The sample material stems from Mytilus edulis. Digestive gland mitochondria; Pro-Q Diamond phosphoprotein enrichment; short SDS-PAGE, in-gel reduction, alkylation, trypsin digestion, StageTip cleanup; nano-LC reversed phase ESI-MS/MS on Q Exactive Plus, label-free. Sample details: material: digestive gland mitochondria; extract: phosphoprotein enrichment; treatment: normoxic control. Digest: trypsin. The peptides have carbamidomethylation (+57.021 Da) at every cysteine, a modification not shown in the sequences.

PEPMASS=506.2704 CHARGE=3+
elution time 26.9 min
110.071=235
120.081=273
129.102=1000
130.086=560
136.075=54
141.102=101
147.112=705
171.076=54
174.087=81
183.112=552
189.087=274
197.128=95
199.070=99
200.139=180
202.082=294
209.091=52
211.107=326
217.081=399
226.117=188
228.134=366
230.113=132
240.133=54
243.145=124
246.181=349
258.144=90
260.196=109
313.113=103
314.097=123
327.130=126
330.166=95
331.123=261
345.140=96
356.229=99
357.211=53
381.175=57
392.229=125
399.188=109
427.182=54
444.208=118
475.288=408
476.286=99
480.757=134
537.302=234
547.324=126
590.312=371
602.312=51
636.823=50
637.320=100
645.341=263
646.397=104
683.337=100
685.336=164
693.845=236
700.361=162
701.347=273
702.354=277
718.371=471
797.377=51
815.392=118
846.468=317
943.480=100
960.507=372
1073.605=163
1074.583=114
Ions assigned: 129.10: y1-H2O | 147.11: y1 | 130.09: y1-NH3 | 718.37: y6 | 475.29: y4 | 217.08: internal-SE | 960.51: y8 | 590.31: y5 | 228.13: b2 | 246.18: y2 | 211.11: b2-NH3 | 846.47: y7 | 202.08: internal-NS | 702.35: y12²⁺ | 189.09: internal-SE-CO | 701.35: y6-NH3 | 645.34: y11²⁺ | 331.12: internal-NSE | 693.85: y12-NH3²⁺ | 537.30: y9²⁺ | 200.14: a2 | 1073.61: y9 | 700.36: y6-H2O | 480.76: y8²⁺ | 230.11: internal-TQ | 327.13: internal-QDT-H2O | 243.15: internal-NK | 444.21: b4 | 313.11: internal-NSE-H2O | 943.48: y8-NH3 | 356.23: y3-H2O | 199.07: internal-SE-H2O | 345.14: internal-QDT | 330.17: internal-SEL | 174.09: internal-NS-CO | 427.18: b4-NH3 | 357.21: y3-NH3 | 636.82: y11-NH3²⁺
Best match: LNSELNKQDTQVK [99%]
PTMs: none
Elemental formula: C63H109N19O24
Matched intensity: 75%
Bonds covered: 10 of 12
Organism: Mytilus edulis
Observed mass: 1515.789 Da
Order taken from the database: S3-E4, T10-Q11